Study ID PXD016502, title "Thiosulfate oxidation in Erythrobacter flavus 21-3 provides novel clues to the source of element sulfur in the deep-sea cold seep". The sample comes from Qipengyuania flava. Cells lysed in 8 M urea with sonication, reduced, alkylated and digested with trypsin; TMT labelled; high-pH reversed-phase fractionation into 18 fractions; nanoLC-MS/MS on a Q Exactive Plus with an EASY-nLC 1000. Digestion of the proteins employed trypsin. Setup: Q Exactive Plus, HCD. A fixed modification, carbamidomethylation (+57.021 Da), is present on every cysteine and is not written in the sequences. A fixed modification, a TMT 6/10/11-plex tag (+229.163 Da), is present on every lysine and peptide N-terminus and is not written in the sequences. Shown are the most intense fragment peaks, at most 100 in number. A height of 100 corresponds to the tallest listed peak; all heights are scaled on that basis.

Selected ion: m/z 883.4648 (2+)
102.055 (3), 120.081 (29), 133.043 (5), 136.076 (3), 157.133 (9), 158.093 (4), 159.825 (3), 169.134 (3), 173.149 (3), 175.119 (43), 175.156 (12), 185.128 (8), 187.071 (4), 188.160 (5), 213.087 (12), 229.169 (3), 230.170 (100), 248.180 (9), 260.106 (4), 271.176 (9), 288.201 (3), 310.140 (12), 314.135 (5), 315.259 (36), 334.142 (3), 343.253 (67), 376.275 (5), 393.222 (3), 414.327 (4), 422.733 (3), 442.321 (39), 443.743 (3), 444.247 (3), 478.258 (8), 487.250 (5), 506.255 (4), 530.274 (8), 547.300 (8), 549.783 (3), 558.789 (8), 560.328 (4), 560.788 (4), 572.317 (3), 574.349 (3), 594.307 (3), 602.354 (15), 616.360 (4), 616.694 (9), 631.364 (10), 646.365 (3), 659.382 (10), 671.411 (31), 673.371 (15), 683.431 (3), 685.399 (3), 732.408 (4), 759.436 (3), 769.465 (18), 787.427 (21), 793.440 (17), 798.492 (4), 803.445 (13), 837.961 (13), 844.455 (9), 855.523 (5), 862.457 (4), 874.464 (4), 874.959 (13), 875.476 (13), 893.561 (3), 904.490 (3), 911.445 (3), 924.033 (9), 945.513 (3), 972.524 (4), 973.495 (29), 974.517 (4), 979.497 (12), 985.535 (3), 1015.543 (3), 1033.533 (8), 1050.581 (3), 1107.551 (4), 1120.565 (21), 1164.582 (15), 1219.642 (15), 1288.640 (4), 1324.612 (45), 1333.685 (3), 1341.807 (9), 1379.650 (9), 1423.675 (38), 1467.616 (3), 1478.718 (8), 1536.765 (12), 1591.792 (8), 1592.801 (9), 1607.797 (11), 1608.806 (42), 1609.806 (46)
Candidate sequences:
  LVCGQGEFVCVIR - 0.99
Molecular formula: C74[13C]4H129N20[15N]O21S2 | Backbone bonds with an ion: 12 of 12 | Measured neutral mass: 1764.915 Da | Residues the ladder does not order: none
Assigned peaks: immonium E at 102.055, immonium F at 120.081, immonium C(cam) at 133.043, y1-NH3 at 158.093, y1 at 175.119, int. GE at 187.071, cleaved tag at 230.170, int. VC at 260.106, y2-NH3 at 271.176, y2 at 288.201, a1 at 315.259, b1 at 343.253, a2 at 414.327, b2 at 442.321, y4-NH3 at 530.274, y4 at 547.300, a3 at 574.349, b3 at 602.354, y5 at 646.365, b4 at 659.382, a5 at 759.436, b5 at 787.427, y6 at 793.440, b6 at 844.455, prec-H2O^2 at 874.464, prec-NH3^2 at 874.959, b7 at 973.495, y8 at 979.497, y9 at 1107.551, b8 at 1120.565, y10 at 1164.582, b9 at 1219.642, y11 at 1324.612, b10 at 1379.650, y12 at 1423.675, b11 at 1478.718, b12 at 1591.792, b12 13C at 1592.801